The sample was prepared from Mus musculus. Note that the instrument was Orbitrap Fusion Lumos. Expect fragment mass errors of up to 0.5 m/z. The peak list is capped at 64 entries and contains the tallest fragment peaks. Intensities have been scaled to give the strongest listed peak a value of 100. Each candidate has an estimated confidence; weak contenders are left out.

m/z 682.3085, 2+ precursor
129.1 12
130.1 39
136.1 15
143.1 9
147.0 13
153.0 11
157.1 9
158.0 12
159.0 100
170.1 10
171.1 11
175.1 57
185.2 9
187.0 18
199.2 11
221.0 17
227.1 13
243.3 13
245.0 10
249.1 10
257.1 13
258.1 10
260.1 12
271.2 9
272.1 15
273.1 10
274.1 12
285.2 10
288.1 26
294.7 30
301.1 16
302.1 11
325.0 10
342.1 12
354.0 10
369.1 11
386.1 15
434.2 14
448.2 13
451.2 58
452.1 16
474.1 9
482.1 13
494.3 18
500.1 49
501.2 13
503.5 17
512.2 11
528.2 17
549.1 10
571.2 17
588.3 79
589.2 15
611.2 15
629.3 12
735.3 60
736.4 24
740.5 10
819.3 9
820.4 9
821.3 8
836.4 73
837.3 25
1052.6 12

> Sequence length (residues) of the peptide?
The peptide is 10 residues long.

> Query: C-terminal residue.
Arginine (R)

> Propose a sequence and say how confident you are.
[Ammonia-loss]-QDDWTFHYLR
Estimated confidence: 99%

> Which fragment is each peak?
{"136.1": "imm(Y)", "157.1": "y1-H2O", "158.0": "y1-NH3", "159.0": "imm(W)", "175.1": "y1", "227.1": "b2", "288.1": "y2", "325.0": "b3-NH3", "342.1": "b3", "434.2": "y3-NH3", "451.2": "y3", "452.1": "y3 iso1", "500.1": "a4", "528.2": "b4", "571.2": "y4-NH3", "588.3": "y4", "589.2": "y4 iso1", "611.2": "b5-H2O", "629.3": "b5", "735.3": "y5", "736.4": "y5 iso1", "819.3": "y6-NH3", "836.4": "y6", "837.3": "y6 iso1"}

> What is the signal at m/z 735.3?
That's y5 at m/z 735.3, in other words the last 5 residues (FHYLR), charge 1+.